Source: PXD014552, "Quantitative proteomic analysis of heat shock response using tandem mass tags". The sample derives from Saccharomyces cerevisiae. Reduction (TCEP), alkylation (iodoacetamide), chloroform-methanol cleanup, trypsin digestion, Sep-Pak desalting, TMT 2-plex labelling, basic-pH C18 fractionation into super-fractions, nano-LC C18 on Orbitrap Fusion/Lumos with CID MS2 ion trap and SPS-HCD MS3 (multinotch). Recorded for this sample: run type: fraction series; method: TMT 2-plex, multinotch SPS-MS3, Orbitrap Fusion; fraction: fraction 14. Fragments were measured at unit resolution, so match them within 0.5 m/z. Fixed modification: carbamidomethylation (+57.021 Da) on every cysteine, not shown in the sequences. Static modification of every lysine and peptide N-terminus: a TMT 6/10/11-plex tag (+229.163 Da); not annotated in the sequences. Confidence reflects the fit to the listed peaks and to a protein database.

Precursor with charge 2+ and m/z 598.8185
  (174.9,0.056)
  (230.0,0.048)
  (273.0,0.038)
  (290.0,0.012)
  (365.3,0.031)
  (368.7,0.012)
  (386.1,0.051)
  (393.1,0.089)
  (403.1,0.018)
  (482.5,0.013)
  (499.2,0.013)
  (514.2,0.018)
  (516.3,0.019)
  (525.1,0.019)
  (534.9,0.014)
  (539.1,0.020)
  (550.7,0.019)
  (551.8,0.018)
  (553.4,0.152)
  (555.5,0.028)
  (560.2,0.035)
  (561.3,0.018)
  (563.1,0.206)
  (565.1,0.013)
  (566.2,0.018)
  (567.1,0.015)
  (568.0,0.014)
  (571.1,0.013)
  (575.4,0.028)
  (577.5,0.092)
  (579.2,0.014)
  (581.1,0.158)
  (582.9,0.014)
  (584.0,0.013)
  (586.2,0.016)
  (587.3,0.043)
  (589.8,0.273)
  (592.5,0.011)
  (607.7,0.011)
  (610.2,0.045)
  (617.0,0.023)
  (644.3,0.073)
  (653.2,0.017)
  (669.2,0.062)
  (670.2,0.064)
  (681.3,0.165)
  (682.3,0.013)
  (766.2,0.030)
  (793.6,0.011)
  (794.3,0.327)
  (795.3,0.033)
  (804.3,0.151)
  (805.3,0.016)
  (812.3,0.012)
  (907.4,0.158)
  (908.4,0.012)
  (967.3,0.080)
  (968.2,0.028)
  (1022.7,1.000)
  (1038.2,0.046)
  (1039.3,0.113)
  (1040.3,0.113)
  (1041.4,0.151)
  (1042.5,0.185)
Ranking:
* YCGAILDR	99%
PTMs: only the fixed ones | Chemical formula: C49[13C]4H86N13[15N]O15S | Calculated mass: 1195.6222 Da | Precursor error: +0.2 ppm | Observed mass: 1195.622 Da | Residues whose order the peaks leave open: none
Explained peaks: 174.9 -> y1; 587.3 -> y5; 644.3 -> y6; 804.3 -> y7; 393.1 -> b1; 553.4 -> b2; 610.2 -> b3; 681.3 -> b4; 794.3 -> b5; 907.4 -> b6; 1022.7 -> b7; 273.0 -> y2-NH3; 386.1 -> y3-NH3; 365.3 -> a1; 589.8 -> parent-H2O++; 682.3 -> b4 M+1; 795.3 -> b5 M+1; 805.3 -> y7 M+1; 908.4 -> b6 M+1